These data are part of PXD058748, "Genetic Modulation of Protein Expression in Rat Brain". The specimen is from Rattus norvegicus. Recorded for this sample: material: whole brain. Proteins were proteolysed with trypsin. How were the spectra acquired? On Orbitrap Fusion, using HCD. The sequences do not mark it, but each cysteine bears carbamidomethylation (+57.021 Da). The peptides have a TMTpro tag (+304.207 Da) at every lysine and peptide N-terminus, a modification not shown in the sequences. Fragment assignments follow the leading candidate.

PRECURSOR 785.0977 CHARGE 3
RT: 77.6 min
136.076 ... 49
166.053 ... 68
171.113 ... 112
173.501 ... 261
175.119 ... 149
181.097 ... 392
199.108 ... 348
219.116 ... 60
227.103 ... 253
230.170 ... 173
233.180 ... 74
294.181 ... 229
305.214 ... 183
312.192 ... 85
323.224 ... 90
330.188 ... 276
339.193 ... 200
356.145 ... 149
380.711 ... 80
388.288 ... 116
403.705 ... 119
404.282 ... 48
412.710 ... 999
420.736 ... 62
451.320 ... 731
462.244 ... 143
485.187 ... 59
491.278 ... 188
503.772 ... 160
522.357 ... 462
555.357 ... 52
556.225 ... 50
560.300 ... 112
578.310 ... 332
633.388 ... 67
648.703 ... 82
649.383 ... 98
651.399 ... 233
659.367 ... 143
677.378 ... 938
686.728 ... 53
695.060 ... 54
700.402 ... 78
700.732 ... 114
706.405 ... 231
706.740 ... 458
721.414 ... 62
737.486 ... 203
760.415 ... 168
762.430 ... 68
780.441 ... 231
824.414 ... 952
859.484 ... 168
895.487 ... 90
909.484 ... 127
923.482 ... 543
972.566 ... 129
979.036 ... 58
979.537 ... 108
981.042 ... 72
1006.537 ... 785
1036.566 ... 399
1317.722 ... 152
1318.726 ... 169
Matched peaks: 451.320 y1 | 522.357 y2 | 651.399 y3 | 780.441 y4 | 909.484 y5 | 1006.537 y6 | 503.772 y6²⁺ | 1317.722 y9 | 659.367 y9²⁺ | 491.278 b2 | 578.310 b3 | 677.378 b4 | 824.414 b5 | 923.482 b6 | 1036.566 b7 | 633.388 y3-H2O | 762.430 y4-H2O | 560.300 b3-H2O | 760.415 b5-CH4SO | 859.484 b6-CH4SO | 972.566 b7-CH4SO | 649.383 a4 | 895.487 a6 | 171.113 int(PT-CO) | 181.097 int(PT-H2O) | 199.108 int(PT) | 227.103 int(PE) | 294.181 int(LPT-H2O) | 312.192 int(LPT) | 356.145 int(PEE) | 485.187 int(PEEE) | 556.225 int(PEEEA) | 305.214 intact tag | 1318.726 y9 M+1
Putative IDs:
- GESVM(+15.99)VLPTLPEEEAK, probability 0.99
PTMs: oxidation on M5; Chemical formula: C91[13C]14H175N19[15N]4O34S; Precursor mass error: -1.3 ppm; Intensity explained: 67%; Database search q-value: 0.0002; Protein's organism: Rattus norvegicus; Observed mass: 2352.271 Da